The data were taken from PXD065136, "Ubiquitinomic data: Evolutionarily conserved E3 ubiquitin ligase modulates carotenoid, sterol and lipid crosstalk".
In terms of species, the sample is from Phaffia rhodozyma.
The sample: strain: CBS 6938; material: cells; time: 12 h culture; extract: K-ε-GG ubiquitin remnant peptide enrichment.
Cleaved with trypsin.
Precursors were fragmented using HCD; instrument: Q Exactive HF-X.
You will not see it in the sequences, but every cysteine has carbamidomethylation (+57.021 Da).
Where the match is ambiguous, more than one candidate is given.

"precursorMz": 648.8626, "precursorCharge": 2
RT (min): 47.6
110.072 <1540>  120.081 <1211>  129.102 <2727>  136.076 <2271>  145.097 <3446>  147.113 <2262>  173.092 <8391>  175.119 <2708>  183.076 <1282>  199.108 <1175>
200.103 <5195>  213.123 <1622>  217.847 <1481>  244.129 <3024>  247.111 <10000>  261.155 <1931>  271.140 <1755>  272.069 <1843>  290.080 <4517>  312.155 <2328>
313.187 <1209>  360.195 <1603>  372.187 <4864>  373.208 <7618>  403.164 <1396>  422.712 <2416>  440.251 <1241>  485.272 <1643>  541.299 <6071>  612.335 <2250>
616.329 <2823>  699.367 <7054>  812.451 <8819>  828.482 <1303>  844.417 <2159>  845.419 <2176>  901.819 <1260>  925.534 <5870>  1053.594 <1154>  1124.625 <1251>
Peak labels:
129.102: y(1)-H2O
145.097: a(2)
147.113: y(1)
173.092: b(2)
200.103: int(AQ)
244.129: b(3)
271.140: int(AAQ)
313.187: int(AQI)
372.187: b(4)
373.208: y(3)
485.272: b(5)
541.299: y(5)
612.335: y(6)
699.367: y(7)
812.451: y(8)
925.534: y(9)
1053.594: y(10)
1124.625: y(11)
Leading candidate: TAAQILSAPAPEK
Confidence: confident
Elemental formula: C57H97N15O19
Monoisotopic mass: 1295.7085 Da
Mass error: +1.6 ppm
Source protein: Integral membrane ankyrin-repeat protein Kidins220 (Protein kinase D substrate) (A0A0F7ST31)
Protein positions: 795-807
Order not fixed by the main ion series: T1-A2, P9-A10, P11-E12